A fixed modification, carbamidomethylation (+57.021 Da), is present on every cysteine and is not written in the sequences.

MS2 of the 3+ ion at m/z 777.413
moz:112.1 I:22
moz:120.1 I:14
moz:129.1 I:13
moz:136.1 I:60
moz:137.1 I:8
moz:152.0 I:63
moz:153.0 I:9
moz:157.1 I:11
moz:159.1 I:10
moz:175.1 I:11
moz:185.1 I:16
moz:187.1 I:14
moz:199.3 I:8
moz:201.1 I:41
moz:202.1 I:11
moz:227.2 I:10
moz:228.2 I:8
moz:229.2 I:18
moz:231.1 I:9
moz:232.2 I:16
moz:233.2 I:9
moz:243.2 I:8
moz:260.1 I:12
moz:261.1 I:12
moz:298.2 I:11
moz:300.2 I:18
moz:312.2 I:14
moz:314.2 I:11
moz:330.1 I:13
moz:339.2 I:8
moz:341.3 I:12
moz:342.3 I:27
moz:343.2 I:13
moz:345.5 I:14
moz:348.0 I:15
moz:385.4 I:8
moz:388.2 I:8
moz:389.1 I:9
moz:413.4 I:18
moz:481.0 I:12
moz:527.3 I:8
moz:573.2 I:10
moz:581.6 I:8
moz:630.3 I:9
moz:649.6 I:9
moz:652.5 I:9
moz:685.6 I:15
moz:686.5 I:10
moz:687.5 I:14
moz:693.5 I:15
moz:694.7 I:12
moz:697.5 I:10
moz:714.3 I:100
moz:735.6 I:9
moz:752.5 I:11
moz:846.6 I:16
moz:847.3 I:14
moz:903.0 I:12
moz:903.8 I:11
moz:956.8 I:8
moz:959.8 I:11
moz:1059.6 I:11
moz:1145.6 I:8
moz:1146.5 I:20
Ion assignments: no assignments
Matches: unidentified

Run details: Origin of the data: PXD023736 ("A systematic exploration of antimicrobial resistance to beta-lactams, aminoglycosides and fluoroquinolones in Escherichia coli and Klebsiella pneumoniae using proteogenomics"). The sample originates from Escherichia coli. Conditions of this sample: material: cell pellet; medium: Mueller-Hinton II broth; time: overnight culture. For digestion, trypsin was used. MS2 spectra: HCD, acquired on Orbitrap Fusion Lumos. The fragment scans are low resolution (about ±0.5 m/z).